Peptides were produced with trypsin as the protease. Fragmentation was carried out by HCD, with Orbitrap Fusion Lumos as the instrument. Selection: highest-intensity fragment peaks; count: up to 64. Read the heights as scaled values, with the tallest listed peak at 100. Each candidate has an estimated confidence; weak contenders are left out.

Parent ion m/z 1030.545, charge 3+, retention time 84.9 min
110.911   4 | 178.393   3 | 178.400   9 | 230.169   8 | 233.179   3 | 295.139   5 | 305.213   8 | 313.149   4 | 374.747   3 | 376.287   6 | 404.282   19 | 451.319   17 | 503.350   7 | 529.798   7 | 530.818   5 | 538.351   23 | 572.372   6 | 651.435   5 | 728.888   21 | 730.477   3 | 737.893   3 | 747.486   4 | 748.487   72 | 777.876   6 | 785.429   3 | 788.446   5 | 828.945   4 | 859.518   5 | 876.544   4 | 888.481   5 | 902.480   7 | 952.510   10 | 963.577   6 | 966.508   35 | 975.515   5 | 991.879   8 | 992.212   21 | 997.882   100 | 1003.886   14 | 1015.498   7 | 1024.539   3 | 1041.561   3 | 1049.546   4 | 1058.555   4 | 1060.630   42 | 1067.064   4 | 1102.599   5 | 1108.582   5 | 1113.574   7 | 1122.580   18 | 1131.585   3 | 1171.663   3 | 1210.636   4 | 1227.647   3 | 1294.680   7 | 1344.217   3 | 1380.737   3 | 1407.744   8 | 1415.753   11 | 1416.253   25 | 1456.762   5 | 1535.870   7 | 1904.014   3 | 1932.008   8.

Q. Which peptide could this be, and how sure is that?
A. [TMTpro]-VVS[Phospho]SEGGRPSVDLSFQPSQPLSK[TMTpro]
Confidence: 95%
Not ruled out: none in contention

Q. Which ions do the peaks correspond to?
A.
int QPS-H2O 295.139
tag ion 305.213
int QPS 313.149
y4++ 374.747
a1 376.287
b1 404.282
y1 451.319
b2 503.350
b8-H3PO4++ 529.798
y7++ 530.818
y2 538.351
b3-H3PO4 572.372
y3 651.435
b12-H3PO4++ 728.888
y4-H2O 730.477
y4 748.487
b12++ 777.876
b13-H3PO4++ 785.429
b5-H3PO4 788.446
b14-H3PO4++ 828.945
y5-NH3 859.518
y5 876.544
b7-H3PO4 902.480
y6 963.577
b16-H3PO4++ 966.508
precursor-H3PO4+++ 997.882
b16++ 1015.498
precursor-H2O+++ 1024.539
b18-H3PO4++ 1058.555
y7 1060.630
y18++ 1102.599
b19-H3PO4++ 1122.580
y8-NH3 1171.663
y20++ 1210.636
b21-H3PO4++ 1227.647
y22-H3PO4++ 1294.680
b12-H3PO4 1456.762
y11 1535.870
b16-H3PO4 1932.008

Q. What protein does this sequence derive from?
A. Tuberin (TSC2, P49815), residues 1362 to 1384.